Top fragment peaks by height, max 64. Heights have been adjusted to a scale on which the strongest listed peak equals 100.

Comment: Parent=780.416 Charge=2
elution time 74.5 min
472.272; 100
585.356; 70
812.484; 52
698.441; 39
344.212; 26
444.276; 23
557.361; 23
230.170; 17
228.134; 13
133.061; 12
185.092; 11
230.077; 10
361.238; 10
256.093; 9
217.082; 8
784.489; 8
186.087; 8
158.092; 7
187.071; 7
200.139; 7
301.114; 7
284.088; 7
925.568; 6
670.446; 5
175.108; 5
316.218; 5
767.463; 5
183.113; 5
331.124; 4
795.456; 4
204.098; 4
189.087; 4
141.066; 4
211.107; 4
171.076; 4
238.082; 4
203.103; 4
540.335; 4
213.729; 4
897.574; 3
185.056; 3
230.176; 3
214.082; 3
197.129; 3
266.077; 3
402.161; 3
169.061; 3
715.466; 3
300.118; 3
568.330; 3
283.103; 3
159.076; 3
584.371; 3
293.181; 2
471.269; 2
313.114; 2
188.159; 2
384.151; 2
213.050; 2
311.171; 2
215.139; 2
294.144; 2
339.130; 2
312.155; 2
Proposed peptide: [TMT6plex]-NQILNLTTDNAN
Match confidence: firm
Mods: a TMT 6/10/11-plex tag on the N-terminus
Molecular formula: C62[13C]4H111N18[15N]O24
Explained intensity: 81%
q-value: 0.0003
Measured neutral mass: 1558.817 Da
Order not shown by the fragments: T7-N10
Fragment assignments: 472.272 b2, 585.356 b3, 812.484 b5, 698.441 b4, 344.212 b1, 444.276 a2, 557.361 a3, 230.170 tag ion, 228.134 internal-LN, 133.061 y1, 185.092 internal-TT-H2O, 230.077 internal-DN, 217.082 internal-TD, 784.489 a5, 186.087 y2-H2O, 187.071 y2-NH3, 200.139 internal-LN-CO, 301.114 y3-NH3, 925.568 b6, 670.446 a4, 175.108 internal-TT-CO, 316.218 a1, 331.124 internal-TDN, 795.456 b5-NH3, 204.098 y2, 189.087 internal-TD-CO, 203.103 internal-TT, 897.574 a6, 197.129 internal-LT-H2O, 402.161 internal-TDNA, 568.330 b3-NH3, 313.114 internal-TDN-H2O, 215.139 internal-LT

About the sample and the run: Material from Drosophila melanogaster was analysed. Enzymatic digestion was performed using trypsin. Peptide fragmentation: HCD.